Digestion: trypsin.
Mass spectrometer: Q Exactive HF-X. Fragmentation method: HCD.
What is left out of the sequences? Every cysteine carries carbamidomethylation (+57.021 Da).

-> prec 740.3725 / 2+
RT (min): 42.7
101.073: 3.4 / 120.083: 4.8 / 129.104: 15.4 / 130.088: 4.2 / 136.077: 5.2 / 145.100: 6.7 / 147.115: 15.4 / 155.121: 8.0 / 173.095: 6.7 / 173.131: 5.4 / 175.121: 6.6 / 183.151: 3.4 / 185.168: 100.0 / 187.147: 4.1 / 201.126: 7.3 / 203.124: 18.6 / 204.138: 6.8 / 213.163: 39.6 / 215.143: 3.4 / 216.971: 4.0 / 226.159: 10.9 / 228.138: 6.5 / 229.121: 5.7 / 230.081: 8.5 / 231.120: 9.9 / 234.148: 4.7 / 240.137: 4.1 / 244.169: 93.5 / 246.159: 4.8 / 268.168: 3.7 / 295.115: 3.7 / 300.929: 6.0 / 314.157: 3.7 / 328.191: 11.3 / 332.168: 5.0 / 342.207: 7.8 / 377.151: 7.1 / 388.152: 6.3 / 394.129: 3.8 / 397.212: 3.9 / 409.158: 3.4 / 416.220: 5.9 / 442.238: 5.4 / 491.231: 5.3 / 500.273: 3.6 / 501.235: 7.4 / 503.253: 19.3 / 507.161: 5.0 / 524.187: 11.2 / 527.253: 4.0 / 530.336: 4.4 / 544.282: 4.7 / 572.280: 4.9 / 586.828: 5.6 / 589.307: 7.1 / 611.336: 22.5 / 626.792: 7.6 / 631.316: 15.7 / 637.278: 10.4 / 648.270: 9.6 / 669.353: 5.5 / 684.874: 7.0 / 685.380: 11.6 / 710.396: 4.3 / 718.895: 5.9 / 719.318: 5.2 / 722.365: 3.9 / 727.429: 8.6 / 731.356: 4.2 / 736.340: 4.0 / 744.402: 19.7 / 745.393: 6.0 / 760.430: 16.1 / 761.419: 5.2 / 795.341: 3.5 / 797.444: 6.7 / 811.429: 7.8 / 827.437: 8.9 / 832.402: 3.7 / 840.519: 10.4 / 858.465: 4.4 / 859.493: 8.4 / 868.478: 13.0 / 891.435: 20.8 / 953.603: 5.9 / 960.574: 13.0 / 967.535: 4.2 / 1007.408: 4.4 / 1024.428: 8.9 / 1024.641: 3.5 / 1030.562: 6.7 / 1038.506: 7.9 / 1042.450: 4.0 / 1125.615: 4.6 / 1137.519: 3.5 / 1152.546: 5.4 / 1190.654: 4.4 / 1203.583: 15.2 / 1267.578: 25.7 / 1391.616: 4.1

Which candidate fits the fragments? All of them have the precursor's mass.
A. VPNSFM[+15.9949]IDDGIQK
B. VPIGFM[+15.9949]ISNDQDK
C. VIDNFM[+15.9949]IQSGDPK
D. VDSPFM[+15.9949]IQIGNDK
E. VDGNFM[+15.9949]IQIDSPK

C, VIDNFM[+15.9949]IQSGDPK. How many b and y ions does each candidate match? 1 for A, 1 for B, 15 for C, 1 for D and 2 for E.

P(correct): 0.99
Peak annotations: imm Q at 101.07, imm F at 120.08, y1-H2O at 129.10, y1-NH3 at 130.09, y1 at 147.12, a2 at 185.17, int(ID-CO) at 201.13, b2 at 213.16, y2-H2O at 226.16, int(ID) at 229.12, int(DN) at 230.08, y2 at 244.17, int(FM[+15.9949]) at 295.12, b3 at 328.19, int(DNF) at 377.15, int(QSGD) at 388.15, int(NFM[+15.9949]) at 409.16, y4 at 416.22, b4 at 442.24, y5 at 503.25, int(DNFM[+15.9949]) at 524.19, b5-NH3 at 572.28, b5 at 589.31, y6 at 631.32, b6-NH3 at 719.32, b6 at 736.34, y7 at 744.40, y8-CH4SO at 827.44, b7-NH3 at 832.40, y8 at 891.44, y9 at 1038.51, y10 at 1152.55, y11-CH4SO at 1203.58, y11 at 1267.58